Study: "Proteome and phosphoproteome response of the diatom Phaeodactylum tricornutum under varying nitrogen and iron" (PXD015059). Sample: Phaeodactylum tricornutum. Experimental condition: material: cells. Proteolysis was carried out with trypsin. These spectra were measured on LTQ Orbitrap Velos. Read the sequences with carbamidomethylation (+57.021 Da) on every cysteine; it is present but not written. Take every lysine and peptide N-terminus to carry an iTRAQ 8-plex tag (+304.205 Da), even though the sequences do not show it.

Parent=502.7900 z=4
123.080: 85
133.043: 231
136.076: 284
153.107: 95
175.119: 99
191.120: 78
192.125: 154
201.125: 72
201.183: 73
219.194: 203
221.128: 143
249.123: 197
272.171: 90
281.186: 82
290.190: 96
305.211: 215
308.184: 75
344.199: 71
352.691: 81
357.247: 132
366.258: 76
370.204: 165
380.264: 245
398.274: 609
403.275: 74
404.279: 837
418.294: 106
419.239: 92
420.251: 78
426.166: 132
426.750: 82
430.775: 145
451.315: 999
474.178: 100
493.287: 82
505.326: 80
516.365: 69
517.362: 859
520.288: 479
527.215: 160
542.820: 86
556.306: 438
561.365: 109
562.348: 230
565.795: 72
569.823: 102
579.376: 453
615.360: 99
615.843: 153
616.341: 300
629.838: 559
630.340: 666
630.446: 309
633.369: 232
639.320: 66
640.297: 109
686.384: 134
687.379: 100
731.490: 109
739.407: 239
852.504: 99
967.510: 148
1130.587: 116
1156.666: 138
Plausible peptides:
* VIITFYDLCQK (near certain)
Molecular formula: C79[13C]14H150N20[15N]2O24S
Monoisotopic mass: 2007.1324 Da
Mass error: -0.8 ppm
Explained intensity: 50%
Backbone bonds with an ion: 10 of 10
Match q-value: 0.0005
Protein: H(+)-transporting two-sector ATPase (PTTT1_LOCUS9686, A0A8J9X105)
Fragment matches: y(1)+ (451.315); y(2)+ (579.376); y(2)++ (290.190); y(3)+ (739.407); y(3)++ (370.204); y(4)+ (852.504); y(4)++ (426.750); y(5)+ (967.510); y(6)+ (1130.587); y(6)++ (565.795); y(7)++ (639.320); b(1)+ (404.279); b(2)+ (517.362); b(3)+ (630.446); b(4)+ (731.490); b(7)+ (1156.666); y(2)-H2O+ (561.365); y(2)-NH3+ (562.348); int(TF-CO) (221.128); int(TF) (249.123); int(FYD) (426.166); int(TFYD) (527.215); imm C(cam) (133.043); imm Y (136.076); tag ion (305.211)